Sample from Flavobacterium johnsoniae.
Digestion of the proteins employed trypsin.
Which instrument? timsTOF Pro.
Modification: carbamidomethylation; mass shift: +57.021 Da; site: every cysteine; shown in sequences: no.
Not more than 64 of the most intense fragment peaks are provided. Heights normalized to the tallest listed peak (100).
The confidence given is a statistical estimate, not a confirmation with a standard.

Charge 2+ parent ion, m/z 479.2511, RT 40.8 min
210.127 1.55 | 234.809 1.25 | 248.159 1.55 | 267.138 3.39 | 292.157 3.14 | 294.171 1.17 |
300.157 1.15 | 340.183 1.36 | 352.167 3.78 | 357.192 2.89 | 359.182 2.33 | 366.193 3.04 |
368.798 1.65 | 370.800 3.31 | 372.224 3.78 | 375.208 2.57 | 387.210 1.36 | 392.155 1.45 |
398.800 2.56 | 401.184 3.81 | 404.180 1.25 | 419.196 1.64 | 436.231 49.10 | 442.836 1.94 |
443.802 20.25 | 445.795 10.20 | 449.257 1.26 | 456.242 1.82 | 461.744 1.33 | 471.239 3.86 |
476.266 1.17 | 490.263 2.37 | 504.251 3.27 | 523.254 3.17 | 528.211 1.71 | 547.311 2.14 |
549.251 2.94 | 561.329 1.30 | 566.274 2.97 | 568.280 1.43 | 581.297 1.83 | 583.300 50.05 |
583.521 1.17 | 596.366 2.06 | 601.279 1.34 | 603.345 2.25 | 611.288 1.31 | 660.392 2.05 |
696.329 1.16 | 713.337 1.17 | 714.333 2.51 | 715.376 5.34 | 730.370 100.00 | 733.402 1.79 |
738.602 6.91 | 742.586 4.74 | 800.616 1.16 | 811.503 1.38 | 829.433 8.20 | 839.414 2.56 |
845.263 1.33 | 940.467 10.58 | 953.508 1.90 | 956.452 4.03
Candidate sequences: {"QVFFGFGR": "very likely, 95%"}
Share of listed intensity explained: 61% | Bonds covered: 4 of 7 | Measured neutral mass: 956.488 Da | Cleavage: one end was not made by the enzyme | Order not fixed by the main ion series: G5-R8
Peaks accounted for:
210.13: b2-H2O
292.16: y5^2
352.17: internal FFG
357.19: b3-H2O
375.21: b3
419.20: y4-NH3
436.23: y4
504.25: b4-H2O
566.27: y5-NH3
583.30: y5
713.34: y6-NH3
730.37: y6
829.43: y7